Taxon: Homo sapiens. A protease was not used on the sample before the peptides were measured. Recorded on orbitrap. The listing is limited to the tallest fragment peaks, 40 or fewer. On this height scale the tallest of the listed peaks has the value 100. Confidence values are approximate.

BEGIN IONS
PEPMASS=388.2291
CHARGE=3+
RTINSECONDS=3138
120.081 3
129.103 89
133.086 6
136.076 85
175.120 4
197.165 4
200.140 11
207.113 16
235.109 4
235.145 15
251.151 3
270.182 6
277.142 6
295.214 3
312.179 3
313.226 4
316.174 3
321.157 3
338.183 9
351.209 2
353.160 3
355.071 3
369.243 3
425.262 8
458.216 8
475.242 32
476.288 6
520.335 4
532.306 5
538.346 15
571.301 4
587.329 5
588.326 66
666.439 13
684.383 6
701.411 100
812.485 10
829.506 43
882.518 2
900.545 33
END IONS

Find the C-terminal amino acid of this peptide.
Y, that is, tyrosine.

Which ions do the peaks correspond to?
y2 +RY 338.183 | y3 +H 475.242 | y4 +L 588.326 | y5 +L 701.411 | y5++ 351.209 | y6 +K 829.506 | y7 +A 900.545 | y8++ +Y 532.306 | y2-NH3 321.157 | y3-NH3 458.216 | y4-NH3 571.301 | y5-NH3 684.383 | y6-NH3 812.485 | a2 235.145 | int(AK) 200.140 | int(YA-CO) 207.113 | int(YA) 235.109 | int(LH) 251.151 | int(AKL) 313.226 | int(YAKL) 476.288 | int(LLHR) 520.335 | immonium Y 136.076

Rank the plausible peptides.
VYAKLLHRY (very strong, 99%)

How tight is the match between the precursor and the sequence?
m/z (calc) = 388.2292; error = -0.3 ppm.

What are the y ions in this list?
y2, y3, y4, y5, y6, y7 and y8.

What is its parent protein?
F-box only protein 31 (FBXO31, Q5XUX0), residues 134 to 142.

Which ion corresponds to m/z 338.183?
The signal at m/z 338.183 is annotated y2: the last 2 residues (RY), charge 1+.